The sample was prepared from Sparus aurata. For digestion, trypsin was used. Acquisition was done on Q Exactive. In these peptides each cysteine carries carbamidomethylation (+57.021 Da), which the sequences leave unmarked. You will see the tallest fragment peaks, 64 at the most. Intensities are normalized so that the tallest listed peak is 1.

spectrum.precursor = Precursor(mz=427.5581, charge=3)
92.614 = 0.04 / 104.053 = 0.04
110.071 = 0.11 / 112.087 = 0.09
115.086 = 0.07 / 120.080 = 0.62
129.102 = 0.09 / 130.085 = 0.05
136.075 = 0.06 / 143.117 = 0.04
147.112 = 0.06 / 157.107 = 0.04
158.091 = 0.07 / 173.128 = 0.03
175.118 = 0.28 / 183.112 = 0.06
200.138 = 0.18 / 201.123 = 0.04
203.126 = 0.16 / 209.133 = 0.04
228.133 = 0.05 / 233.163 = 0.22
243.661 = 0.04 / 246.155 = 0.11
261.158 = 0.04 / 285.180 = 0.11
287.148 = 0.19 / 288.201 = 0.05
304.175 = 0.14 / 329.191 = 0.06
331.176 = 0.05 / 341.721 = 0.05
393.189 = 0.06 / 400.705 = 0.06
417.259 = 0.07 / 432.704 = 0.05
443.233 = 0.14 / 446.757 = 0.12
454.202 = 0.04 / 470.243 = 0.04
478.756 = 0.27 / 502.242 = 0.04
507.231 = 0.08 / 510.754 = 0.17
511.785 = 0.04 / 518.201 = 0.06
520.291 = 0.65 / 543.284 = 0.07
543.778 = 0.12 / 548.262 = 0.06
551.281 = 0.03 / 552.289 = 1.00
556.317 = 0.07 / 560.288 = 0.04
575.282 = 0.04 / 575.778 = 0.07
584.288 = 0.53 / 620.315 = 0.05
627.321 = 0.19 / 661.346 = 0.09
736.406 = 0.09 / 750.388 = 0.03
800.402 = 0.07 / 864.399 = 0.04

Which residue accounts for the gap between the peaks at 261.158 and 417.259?
The interval measures 156.101 and matches arginine (R), residue mass 156.101.

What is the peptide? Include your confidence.
* LFRPM(ox)LNM(ox)AR 99%

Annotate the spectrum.
104.05 M immonium | 112.09 R-NH3 immonium | 120.08 F immonium | 157.11 y1-H2O | 158.09 y1-NH3 | 175.12 y1 | 209.13 b3++ | 233.16 a2 | 246.16 y2 | 261.16 b2 | 329.19 y3-CH4SO | 331.18 b5++ | 393.19 y3 | 400.71 y7-CH4SO++ | 417.26 b3 | 432.70 y7++ | 443.23 y4-CH4SO | 478.76 y8-CH4SO++ | 502.24 y8-NH3++ | 507.23 y4 | 510.75 y8++ | 548.26 internal FRPM(ox) | 552.29 y9-CH4SO++ | 556.32 y5-CH4SO | 575.78 y9-NH3++ | 584.29 y9++ | 620.32 y5 | 661.35 b5 | 800.40 y7-CH4SO | 864.40 y7